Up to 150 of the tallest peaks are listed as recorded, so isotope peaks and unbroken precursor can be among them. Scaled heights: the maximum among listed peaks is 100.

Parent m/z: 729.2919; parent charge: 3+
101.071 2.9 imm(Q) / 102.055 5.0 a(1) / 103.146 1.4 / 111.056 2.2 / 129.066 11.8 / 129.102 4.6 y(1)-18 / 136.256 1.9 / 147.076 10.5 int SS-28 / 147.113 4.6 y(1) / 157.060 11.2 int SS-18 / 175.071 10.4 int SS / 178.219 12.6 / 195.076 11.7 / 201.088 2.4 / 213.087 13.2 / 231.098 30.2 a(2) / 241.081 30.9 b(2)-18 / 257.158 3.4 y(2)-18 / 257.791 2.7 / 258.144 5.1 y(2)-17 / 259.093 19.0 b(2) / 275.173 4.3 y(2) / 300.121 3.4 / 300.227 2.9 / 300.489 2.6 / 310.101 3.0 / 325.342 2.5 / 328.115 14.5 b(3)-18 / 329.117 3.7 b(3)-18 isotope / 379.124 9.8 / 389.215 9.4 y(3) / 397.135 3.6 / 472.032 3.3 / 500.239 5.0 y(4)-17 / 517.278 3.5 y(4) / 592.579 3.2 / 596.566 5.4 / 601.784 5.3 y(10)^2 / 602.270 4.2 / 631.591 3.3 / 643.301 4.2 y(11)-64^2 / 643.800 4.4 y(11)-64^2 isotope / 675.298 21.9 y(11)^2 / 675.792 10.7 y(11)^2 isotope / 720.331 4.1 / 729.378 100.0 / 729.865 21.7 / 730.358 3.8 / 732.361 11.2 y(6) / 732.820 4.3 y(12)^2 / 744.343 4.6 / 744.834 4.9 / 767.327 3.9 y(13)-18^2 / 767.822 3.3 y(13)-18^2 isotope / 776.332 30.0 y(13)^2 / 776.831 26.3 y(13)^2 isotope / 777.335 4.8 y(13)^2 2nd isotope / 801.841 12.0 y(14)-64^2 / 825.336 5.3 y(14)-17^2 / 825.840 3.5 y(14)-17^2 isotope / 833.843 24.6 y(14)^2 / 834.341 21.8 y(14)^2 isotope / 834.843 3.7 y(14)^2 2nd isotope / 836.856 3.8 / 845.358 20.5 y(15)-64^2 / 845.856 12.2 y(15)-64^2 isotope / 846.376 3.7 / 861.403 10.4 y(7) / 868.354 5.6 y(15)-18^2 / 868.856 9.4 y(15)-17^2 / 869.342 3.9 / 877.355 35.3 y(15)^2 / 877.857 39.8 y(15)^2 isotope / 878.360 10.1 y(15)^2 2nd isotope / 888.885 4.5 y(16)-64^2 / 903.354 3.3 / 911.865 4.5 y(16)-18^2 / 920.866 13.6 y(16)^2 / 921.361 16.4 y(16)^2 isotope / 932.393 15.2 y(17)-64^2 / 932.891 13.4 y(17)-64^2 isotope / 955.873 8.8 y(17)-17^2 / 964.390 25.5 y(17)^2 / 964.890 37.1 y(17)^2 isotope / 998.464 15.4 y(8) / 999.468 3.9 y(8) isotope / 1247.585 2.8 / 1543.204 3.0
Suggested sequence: EESSSDSDM[+15.9949]GFHESQQNQK
Estimated confidence: very high, 99%
Modifications: oxidation on M9
Chemical formula: C85H128N26O40S
Theoretical neutral mass: 2184.8502 Da
Precursor mass error: +1.7 ppm
Intensity explained: 72%
Backbone bonds with an ion: 15 of 18
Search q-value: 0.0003
Neutral mass: 2184.854 Da
Residues whose order the peaks leave open: G10-F11, S14-Q15

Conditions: Sample details: run type: standard; material: synthetic tryptic peptide pool. The instrument in this experiment was Orbitrap Fusion ETD; ions were fragmented by HCD. No biological sample was used; the peptides were synthesised.